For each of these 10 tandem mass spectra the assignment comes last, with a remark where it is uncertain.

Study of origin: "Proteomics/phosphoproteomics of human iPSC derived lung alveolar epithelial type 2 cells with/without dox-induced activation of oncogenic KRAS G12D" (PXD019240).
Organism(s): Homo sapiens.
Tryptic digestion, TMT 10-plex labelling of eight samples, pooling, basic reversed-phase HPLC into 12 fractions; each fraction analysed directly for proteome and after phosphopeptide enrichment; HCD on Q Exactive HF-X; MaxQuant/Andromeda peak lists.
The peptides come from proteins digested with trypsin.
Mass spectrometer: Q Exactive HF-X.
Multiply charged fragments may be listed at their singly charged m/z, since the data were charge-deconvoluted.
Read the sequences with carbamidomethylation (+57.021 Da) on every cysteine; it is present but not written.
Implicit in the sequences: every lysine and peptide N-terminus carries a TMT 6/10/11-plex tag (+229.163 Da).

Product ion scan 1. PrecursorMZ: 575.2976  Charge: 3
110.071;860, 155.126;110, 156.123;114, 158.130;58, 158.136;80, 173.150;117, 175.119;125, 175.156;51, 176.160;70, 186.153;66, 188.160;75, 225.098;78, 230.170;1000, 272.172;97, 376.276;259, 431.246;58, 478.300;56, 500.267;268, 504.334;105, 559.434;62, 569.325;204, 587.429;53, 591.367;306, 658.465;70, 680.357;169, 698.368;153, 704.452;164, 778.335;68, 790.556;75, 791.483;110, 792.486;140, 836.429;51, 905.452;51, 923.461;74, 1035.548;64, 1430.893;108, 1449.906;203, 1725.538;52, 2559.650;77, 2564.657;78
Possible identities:
  GSGS[+79.9663]PTHSLSQK	0.98
Monoisotopic mass: 1722.8708 Da | From protein: Protein PIMREG (PIMREG, Q9BSJ6) | Protein positions: 128-139
Fragment assignments:
110.071;860 (H immonium), 155.126;110 (?), 156.123;114 (?), 158.130;58 (?), 158.136;80 (?), 173.150;117 (?), 175.119;125 (?), 175.156;51 (?), 176.160;70 (?), 186.153;66 (?), 188.160;75 (?), 225.098;78 (internal HS), 230.170;1000 (intact tag), 272.172;97 (?), 376.276;259 (y(1)), 431.246;58 (b(3)), 478.300;56 (?), 500.267;268 (b(4)-H3PO4), 504.334;105 (y(2)), 559.434;62 (?), 569.325;204 (?), 587.429;53 (?), 591.367;306 (y(3)), 658.465;70 (?), 680.357;169 (?), 698.368;153 (b(6)-H3PO4), 704.452;164 (y(4)), 778.335;68 (b(6)-H2O), 790.556;75 (?), 791.483;110 (y(5)), 792.486;140 (?), 836.429;51 (?), 905.452;51 (?), 923.461;74 (?), 1035.548;64 (b(9)-H3PO4), 1430.893;108 (?), 1449.906;203 (?), 1725.538;52 (?), 2559.650;77 (?), 2564.657;78 (?)

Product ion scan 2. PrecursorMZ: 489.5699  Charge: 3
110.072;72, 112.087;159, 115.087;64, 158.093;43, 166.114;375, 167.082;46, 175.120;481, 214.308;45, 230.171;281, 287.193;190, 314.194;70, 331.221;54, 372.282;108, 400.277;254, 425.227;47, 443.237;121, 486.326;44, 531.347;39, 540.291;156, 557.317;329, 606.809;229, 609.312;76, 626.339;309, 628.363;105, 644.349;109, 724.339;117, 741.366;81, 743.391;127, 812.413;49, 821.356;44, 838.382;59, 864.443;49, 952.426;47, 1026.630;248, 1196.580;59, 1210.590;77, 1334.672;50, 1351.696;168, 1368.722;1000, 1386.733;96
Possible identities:
  GLNNDS[+79.9663]PERR	0.99
Monoisotopic mass: 1465.6878 Da | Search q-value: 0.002 | From protein: SLIT-ROBO Rho GTPase-activating protein 1 (SRGAP1, Q7Z6B7) | Protein positions: 901-910
Fragment assignments:
110.072;72 (?), 112.087;159 (R-NH3 immonium), 115.087;64 (?), 158.093;43 (y(1)-NH3), 166.114;375 (y(2)²⁺), 167.082;46 (?), 175.120;481 (y(1)), 214.308;45 (?), 230.171;281 (intact tag), 287.193;190 (b(1)), 314.194;70 (y(2)-NH3), 331.221;54 (y(2)), 372.282;108 (a(2)), 400.277;254 (b(2)), 425.227;47 (?), 443.237;121 (y(3)-NH3), 486.326;44 (a(3)), 531.347;39 (?), 540.291;156 (y(4)-NH3), 557.317;329 (y(4)), 606.809;229 (?), 609.312;76 (?), 626.339;309 (y(5)-H3PO4), 628.363;105 (b(4)), 644.349;109 (?), 724.339;117 (?), 741.366;81 (y(6)-H3PO4), 743.391;127 (b(5)), 812.413;49 (b(6)-H3PO4), 821.356;44 (?), 838.382;59 (?), 864.443;49 (?), 952.426;47 (?), 1026.630;248 (?), 1196.580;59 (?), 1210.590;77 (?), 1334.672;50 (?), 1351.696;168 (?), 1368.722;1000 (?), 1386.733;96 (?)

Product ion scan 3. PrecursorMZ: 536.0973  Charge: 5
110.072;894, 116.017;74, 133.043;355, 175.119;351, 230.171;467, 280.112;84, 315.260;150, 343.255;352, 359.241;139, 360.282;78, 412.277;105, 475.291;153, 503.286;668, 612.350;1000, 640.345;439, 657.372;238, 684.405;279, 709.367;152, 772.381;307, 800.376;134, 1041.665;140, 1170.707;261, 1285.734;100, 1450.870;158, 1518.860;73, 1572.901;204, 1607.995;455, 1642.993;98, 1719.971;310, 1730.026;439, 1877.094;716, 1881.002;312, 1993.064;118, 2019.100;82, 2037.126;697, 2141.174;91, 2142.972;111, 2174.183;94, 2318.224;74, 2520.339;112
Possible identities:
  ICHCFSKDEKPVEAIR	0.99
Monoisotopic mass: 2675.4496 Da | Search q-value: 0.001 | From protein: DnaJ homolog subfamily C member 3 (DNAJC3, Q13217) | Protein positions: 312-327
Fragment assignments:
110.072;894 (H immonium), 116.017;74 (?), 133.043;355 (C(cam) immonium), 175.119;351 (y(1)), 230.171;467 (intact tag), 280.112;84 (?), 315.260;150 (a(1)), 343.255;352 (b(1)), 359.241;139 (y(3)), 360.282;78 (?), 412.277;105 (?), 475.291;153 (a(2)), 503.286;668 (b(2)), 612.350;1000 (a(3)), 640.345;439 (b(3)), 657.372;238 (?), 684.405;279 (y(6)), 709.367;152 (?), 772.381;307 (a(4)), 800.376;134 (b(4)), 1041.665;140 (y(7)), 1170.707;261 (y(8)), 1285.734;100 (y(9)), 1450.870;158 (?), 1518.860;73 (?), 1572.901;204 (?), 1607.995;455 (?), 1642.993;98 (y(10)), 1719.971;310 (?), 1730.026;439 (y(11)), 1877.094;716 (y(12)), 1881.002;312 (?), 1993.064;118 (b(10)), 2019.100;82 (y(13)-H2O), 2037.126;697 (y(13)), 2141.174;91 (?), 2142.972;111 (?), 2174.183;94 (y(14)), 2318.224;74 (b(13)), 2520.339;112 (?)

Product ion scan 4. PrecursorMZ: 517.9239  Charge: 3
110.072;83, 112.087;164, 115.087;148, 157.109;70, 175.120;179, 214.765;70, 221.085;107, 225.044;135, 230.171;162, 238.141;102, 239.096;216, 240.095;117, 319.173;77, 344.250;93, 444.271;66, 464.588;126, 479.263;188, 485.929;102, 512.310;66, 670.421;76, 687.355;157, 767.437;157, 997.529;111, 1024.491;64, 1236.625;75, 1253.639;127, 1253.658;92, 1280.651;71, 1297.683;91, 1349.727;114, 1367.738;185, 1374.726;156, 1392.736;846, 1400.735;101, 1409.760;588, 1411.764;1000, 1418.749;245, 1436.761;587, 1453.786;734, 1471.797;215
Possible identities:
  RPNTS[+79.9663]PDRGSR	0.80
  RPNT[+79.9663]SPDRGSR	0.05
The site of the modification is ambiguous.
From protein: Zinc finger CCCH domain-containing protein 18 (ZC3H18, Q86VM9) | Protein positions: 848-858
Fragment assignments for the first candidate:
110.072;83 (?), 112.087;164 (R-NH3 immonium), 115.087;148 (?), 157.109;70 (y(1)-H2O), 175.120;179 (y(1)), 214.765;70 (?), 221.085;107 (?), 225.044;135 (?), 230.171;162 (intact tag), 238.141;102 (y(4)²⁺), 239.096;216 (?), 240.095;117 (?), 319.173;77 (y(3)), 344.250;93 (?), 444.271;66 (?), 464.588;126 (?), 479.263;188 (?), 485.929;102 (?), 512.310;66 (?), 670.421;76 (?), 687.355;157 (y(6)), 767.437;157 (b(5)-H3PO4), 997.529;111 (?), 1024.491;64 (?), 1236.625;75 (?), 1253.639;127 (?), 1253.658;92 (?), 1280.651;71 (?), 1297.683;91 (?), 1349.727;114 (?), 1367.738;185 (?), 1374.726;156 (?), 1392.736;846 (?), 1400.735;101 (?), 1409.760;588 (?), 1411.764;1000 (?), 1418.749;245 (?), 1436.761;587 (?), 1453.786;734 (?), 1471.797;215 (?)

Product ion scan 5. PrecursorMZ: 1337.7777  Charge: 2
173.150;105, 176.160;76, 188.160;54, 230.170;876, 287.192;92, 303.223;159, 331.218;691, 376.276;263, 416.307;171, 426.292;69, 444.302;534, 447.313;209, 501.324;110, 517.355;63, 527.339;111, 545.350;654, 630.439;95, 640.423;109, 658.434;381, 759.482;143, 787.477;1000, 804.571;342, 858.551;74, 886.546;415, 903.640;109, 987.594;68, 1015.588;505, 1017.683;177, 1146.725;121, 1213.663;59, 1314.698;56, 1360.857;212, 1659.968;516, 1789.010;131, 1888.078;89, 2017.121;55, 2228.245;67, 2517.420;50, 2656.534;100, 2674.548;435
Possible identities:
  TITLEVEPSDTIENVKAK	0.99
Monoisotopic mass: 2673.5409 Da | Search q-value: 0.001
Fragment assignments:
173.150;105 (?), 176.160;76 (?), 188.160;54 (?), 230.170;876 (intact tag), 287.192;92 (?), 303.223;159 (a(1)), 331.218;691 (b(1)), 376.276;263 (y(1)), 416.307;171 (a(2)), 426.292;69 (b(2)-H2O), 444.302;534 (b(2)), 447.313;209 (y(2)), 501.324;110 (?), 517.355;63 (a(3)), 527.339;111 (b(3)-H2O), 545.350;654 (b(3)), 630.439;95 (a(4)), 640.423;109 (b(4)-H2O), 658.434;381 (b(4)), 759.482;143 (a(5)), 787.477;1000 (b(5)), 804.571;342 (y(3)), 858.551;74 (a(6)), 886.546;415 (b(6)), 903.640;109 (y(4)), 987.594;68 (a(7)), 1015.588;505 (b(7)), 1017.683;177 (y(5)), 1146.725;121 (y(6)), 1213.663;59 (?), 1314.698;56 (b(10)), 1360.857;212 (y(8)), 1659.968;516 (y(11)), 1789.010;131 (y(12)), 1888.078;89 (y(13)), 2017.121;55 (y(14)), 2228.245;67 (b(16)), 2517.420;50 (?), 2656.534;100 (?), 2674.548;435 (prec)

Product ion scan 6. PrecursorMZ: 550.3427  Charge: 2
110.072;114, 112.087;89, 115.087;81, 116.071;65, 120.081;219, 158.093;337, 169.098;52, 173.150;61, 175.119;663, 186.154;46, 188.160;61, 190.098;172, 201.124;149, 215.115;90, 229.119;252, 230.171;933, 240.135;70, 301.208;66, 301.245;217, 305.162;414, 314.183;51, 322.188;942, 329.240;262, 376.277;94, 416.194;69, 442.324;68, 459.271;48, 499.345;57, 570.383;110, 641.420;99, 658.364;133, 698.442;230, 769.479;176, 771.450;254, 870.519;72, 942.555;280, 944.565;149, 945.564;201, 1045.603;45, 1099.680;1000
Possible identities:
  VLGAAGAVGR	0.99
Monoisotopic mass: 1098.6712 Da | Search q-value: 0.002 | From protein: Proline-rich protein 36 (PRR36, Q9H6K5) | Protein positions: 46-55
Fragment assignments:
110.072;114 (?), 112.087;89 (R-NH3 immonium), 115.087;81 (?), 116.071;65 (?), 120.081;219 (?), 158.093;337 (y(1)-NH3), 169.098;52 (?), 173.150;61 (?), 175.119;663 (y(1)), 186.154;46 (?), 188.160;61 (?), 190.098;172 (?), 201.124;149 (?), 215.115;90 (y(2)-NH3), 229.119;252 (?), 230.171;933 (intact tag), 240.135;70 (?), 301.208;66 (?), 301.245;217 (a(1)), 305.162;414 (?), 314.183;51 (y(3)-NH3), 322.188;942 (?), 329.240;262 (b(1)), 376.277;94 (?), 416.194;69 (?), 442.324;68 (b(2)), 459.271;48 (y(5)), 499.345;57 (b(3)), 570.383;110 (b(4)), 641.420;99 (b(5)), 658.364;133 (y(8)), 698.442;230 (b(6)), 769.479;176 (b(7)), 771.450;254 (y(9)), 870.519;72 (?), 942.555;280 (?), 944.565;149 (?), 945.564;201 (?), 1045.603;45 (?), 1099.680;1000 (prec)

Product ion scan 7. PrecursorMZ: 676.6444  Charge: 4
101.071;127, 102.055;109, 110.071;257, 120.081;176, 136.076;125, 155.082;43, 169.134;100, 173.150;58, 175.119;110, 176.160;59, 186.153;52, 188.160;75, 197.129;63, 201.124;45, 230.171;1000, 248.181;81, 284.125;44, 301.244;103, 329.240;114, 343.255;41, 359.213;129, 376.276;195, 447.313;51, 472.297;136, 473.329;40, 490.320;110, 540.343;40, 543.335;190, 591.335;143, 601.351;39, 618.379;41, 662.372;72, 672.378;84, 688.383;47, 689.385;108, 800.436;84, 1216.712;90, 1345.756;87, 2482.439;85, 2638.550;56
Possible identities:
  VFDAIM[+15.9949]NFKKEETAK	0.90
Monoisotopic mass: 2702.5489 Da | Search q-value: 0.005 | From protein: Elongation factor 2 (EEF2, P13639) | Protein positions: 300-314
Fragment assignments:
101.071;127 (?), 102.055;109 (E immonium), 110.071;257 (?), 120.081;176 (F immonium), 136.076;125 (?), 155.082;43 (?), 169.134;100 (?), 173.150;58 (?), 175.119;110 (?), 176.160;59 (?), 186.153;52 (?), 188.160;75 (?), 197.129;63 (?), 201.124;45 (?), 230.171;1000 (intact tag), 248.181;81 (?), 284.125;44 (?), 301.244;103 (a(1)), 329.240;114 (b(1)), 343.255;41 (?), 359.213;129 (?), 376.276;195 (y(1)), 447.313;51 (y(2)), 472.297;136 (?), 473.329;40 (?), 490.320;110 (?), 540.343;40 (?), 543.335;190 (?), 591.335;143 (b(3)), 601.351;39 (?), 618.379;41 (?), 662.372;72 (b(4)), 672.378;84 (?), 688.383;47 (?), 689.385;108 (?), 800.436;84 (?), 1216.712;90 (?), 1345.756;87 (?), 2482.439;85 (?), 2638.550;56 (?)

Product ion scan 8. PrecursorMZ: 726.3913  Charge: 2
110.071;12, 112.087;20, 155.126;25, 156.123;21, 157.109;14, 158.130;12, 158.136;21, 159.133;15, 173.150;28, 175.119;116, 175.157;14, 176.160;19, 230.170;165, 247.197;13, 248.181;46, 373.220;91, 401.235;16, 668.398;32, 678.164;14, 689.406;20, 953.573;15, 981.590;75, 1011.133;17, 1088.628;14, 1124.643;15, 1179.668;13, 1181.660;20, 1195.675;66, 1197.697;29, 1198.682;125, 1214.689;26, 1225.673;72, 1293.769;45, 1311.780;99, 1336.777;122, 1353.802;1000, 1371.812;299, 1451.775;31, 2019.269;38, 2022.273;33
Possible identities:
  GGGPGKS[+79.9663]PTR	0.90
Monoisotopic mass: 1450.7699 Da | From protein: Mitotic-spindle organizing protein 2B (MZT2B, Q6NZ67) | Protein positions: 146-155
Fragment assignments:
110.071;12 (?), 112.087;20 (R-NH3 immonium), 155.126;25 (?), 156.123;21 (?), 157.109;14 (y(1)-H2O), 158.130;12 (?), 158.136;21 (?), 159.133;15 (?), 173.150;28 (?), 175.119;116 (y(1)), 175.157;14 (?), 176.160;19 (?), 230.170;165 (intact tag), 247.197;13 (?), 248.181;46 (?), 373.220;91 (y(3)), 401.235;16 (b(3)), 668.398;32 (?), 678.164;14 (?), 689.406;20 (?), 953.573;15 (y(7)-H3PO4), 981.590;75 (b(7)-H3PO4), 1011.133;17 (?), 1088.628;14 (?), 1124.643;15 (?), 1179.668;13 (b(9)-H3PO4), 1181.660;20 (?), 1195.675;66 (?), 1197.697;29 (?), 1198.682;125 (?), 1214.689;26 (?), 1225.673;72 (?), 1293.769;45 (?), 1311.780;99 (?), 1336.777;122 (?), 1353.802;1000 (?), 1371.812;299 (?), 1451.775;31 (prec), 2019.269;38 (?), 2022.273;33 (?)

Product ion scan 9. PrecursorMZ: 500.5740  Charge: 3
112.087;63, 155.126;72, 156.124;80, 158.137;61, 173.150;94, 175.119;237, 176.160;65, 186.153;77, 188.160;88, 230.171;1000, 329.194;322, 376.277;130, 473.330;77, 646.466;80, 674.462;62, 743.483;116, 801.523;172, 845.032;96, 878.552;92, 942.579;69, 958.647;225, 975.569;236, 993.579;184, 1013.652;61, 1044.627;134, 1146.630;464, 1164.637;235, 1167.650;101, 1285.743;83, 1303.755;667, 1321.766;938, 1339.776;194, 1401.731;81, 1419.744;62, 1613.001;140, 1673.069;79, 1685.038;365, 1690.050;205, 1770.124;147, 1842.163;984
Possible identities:
  SKSY[+79.9663]S[+79.9663]PGR	0.50
  SKS[+79.9663]YS[+79.9663]PGR	0.25
  SKS[+79.9663]Y[+79.9663]SPGR	0.10
The site of the modification is ambiguous.
From protein: Calcium homeostasis endoplasmic reticulum protein (CHERP, Q8IWX8) | Protein positions: 802-809
Fragment assignments for the first candidate:
112.087;63 (R-NH3 immonium), 155.126;72 (?), 156.124;80 (?), 158.137;61 (?), 173.150;94 (?), 175.119;237 (y(1)), 176.160;65 (?), 186.153;77 (?), 188.160;88 (?), 230.171;1000 (intact tag), 329.194;322 (y(3)), 376.277;130 (?), 473.330;77 (?), 646.466;80 (a(2)), 674.462;62 (b(2)), 743.483;116 (b(3)-H2O), 801.523;172 (?), 845.032;96 (?), 878.552;92 (?), 942.579;69 (?), 958.647;225 (?), 975.569;236 (?), 993.579;184 (?), 1013.652;61 (?), 1044.627;134 (?), 1146.630;464 (?), 1164.637;235 (?), 1167.650;101 (?), 1285.743;83 (?), 1303.755;667 (?), 1321.766;938 (?), 1339.776;194 (?), 1401.731;81 (?), 1419.744;62 (?), 1613.001;140 (?), 1673.069;79 (?), 1685.038;365 (?), 1690.050;205 (?), 1770.124;147 (?), 1842.163;984 (?)

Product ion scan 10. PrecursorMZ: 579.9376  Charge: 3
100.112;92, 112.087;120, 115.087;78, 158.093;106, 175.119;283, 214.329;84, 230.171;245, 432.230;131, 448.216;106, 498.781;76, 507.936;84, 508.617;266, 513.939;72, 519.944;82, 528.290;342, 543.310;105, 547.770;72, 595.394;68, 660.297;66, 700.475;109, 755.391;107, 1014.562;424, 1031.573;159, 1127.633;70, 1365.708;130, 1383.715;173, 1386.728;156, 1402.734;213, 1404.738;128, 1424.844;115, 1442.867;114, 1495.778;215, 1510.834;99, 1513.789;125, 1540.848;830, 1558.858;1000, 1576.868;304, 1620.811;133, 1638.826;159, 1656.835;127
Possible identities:
  SDSKS[+79.9663]S[+79.9663]PQAGR	0.45
  SDS[+79.9663]KSS[+79.9663]PQAGR	0.35
The site of the modification is ambiguous.
Fragment assignments for the first candidate:
100.112;92 (?), 112.087;120 (R-NH3 immonium), 115.087;78 (?), 158.093;106 (y(1)-NH3), 175.119;283 (y(1)), 214.329;84 (?), 230.171;245 (intact tag), 432.230;131 (b(2)), 448.216;106 (?), 498.781;76 (?), 507.936;84 (?), 508.617;266 (?), 513.939;72 (?), 519.944;82 (?), 528.290;342 (y(5)), 543.310;105 (?), 547.770;72 (?), 595.394;68 (?), 660.297;66 (?), 700.475;109 (?), 755.391;107 (?), 1014.562;424 (?), 1031.573;159 (?), 1127.633;70 (?), 1365.708;130 (?), 1383.715;173 (?), 1386.728;156 (?), 1402.734;213 (?), 1404.738;128 (?), 1424.844;115 (?), 1442.867;114 (?), 1495.778;215 (?), 1510.834;99 (?), 1513.789;125 (?), 1540.848;830 (?), 1558.858;1000 (?), 1576.868;304 (?), 1620.811;133 (?), 1638.826;159 (?), 1656.835;127 (?)